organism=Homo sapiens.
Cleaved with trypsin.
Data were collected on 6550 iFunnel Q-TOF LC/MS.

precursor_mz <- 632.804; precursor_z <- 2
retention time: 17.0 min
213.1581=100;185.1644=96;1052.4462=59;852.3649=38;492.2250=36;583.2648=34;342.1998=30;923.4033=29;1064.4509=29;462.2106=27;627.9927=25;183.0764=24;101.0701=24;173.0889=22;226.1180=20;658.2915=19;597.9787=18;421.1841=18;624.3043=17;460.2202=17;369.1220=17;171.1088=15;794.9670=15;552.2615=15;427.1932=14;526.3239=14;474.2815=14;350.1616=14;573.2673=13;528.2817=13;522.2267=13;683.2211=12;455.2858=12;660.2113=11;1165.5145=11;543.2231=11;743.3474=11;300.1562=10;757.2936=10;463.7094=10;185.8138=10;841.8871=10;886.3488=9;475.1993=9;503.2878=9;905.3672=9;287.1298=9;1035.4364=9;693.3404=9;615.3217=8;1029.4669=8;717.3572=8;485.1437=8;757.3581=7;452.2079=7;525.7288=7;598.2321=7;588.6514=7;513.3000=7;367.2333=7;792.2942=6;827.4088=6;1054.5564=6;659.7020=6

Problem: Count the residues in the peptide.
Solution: 11 residues in total.

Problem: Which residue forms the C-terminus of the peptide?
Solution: Lysine, symbol K.

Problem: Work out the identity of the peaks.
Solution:
- 421.1841: y3 +C(+57.02)NK
- 492.2250: y4 +A
- 852.3649: y7 +C(+57.02)SI
- 923.4033: y8 +A
- 462.2106: y8^2
- 1052.4462: y9 +E
- 1165.5145: y10 +L
- 583.2648: y10^2
- 213.1581: b2 +VL
- 342.1998: b3 +E
- 573.2673: b5 +AC(+57.02)
- 475.1993: y4-NH3
- 185.1644: a2

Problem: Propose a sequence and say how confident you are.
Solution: VLEAC(+57.02)SIAC(+57.02)NK
Assignment confidence: 0.99